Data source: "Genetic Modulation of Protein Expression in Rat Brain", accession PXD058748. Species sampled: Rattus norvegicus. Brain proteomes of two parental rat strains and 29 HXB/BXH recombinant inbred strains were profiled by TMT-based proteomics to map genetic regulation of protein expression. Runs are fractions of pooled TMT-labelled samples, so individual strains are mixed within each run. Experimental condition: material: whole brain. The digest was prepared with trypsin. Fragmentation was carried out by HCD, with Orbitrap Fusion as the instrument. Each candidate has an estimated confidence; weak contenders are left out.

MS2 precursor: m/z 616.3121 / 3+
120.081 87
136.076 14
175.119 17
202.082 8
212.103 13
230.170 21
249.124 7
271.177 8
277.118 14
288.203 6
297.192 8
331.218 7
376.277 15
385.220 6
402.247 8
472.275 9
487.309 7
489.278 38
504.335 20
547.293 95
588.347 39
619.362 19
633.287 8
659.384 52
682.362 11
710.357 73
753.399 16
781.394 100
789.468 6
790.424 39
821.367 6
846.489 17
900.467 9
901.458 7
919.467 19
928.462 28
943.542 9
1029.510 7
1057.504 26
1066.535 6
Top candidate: (tmt)-TTDYAFEMAVSNIR (prob. 0.99)
Matched intensity: 85%; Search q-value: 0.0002; Order taken from the database: T2-D3
Peak assignments: 781.394 (b5), 547.293 (b3), 120.081 (imm. F), 710.357 (b4), 659.384 (y6), 790.424 (y7), 588.347 (y5), 489.278 (y4), 928.462 (b6), 1057.504 (b7), 230.170 (tag ion), 919.467 (y8), 175.119 (y1), 753.399 (a5), 136.076 (imm. Y), 277.118 (internal-FE), 682.362 (a4), 900.467 (a6), 271.177 (y2-NH3), 202.082 (internal-SN), 402.247 (y3), 331.218 (b1), 901.458 (y8-H2O), 249.124 (internal-FE-CO), 1029.510 (a7), 288.203 (y2), 1066.535 (y9), 385.220 (y3-NH3)